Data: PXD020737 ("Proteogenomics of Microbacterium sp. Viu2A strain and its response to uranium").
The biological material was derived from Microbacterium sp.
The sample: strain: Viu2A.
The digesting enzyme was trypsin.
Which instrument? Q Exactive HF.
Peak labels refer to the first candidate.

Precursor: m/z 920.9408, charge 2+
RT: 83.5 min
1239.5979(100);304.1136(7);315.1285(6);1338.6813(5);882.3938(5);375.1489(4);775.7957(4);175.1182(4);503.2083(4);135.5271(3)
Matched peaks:
- 175.12: y1
- 304.11: b3
- 315.13: int. DAQ
- 375.15: b4
- 503.21: b5
- 882.39: y7
- 1239.60: y10
Call: STDAQVPFLTQEAYDR
Estimated probability: 90%
Elemental formula: C80H121N21O29
Calculated monoisotopic mass: 1839.8639 Da
Share of listed intensity explained: 91%
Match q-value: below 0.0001
Protein match: Transcription elongation factor GreA (greA, A0A4Y4B593)
Measured neutral mass: 1839.867 Da
Order not shown by the fragments: S1-D3, P7-L9, T10-D15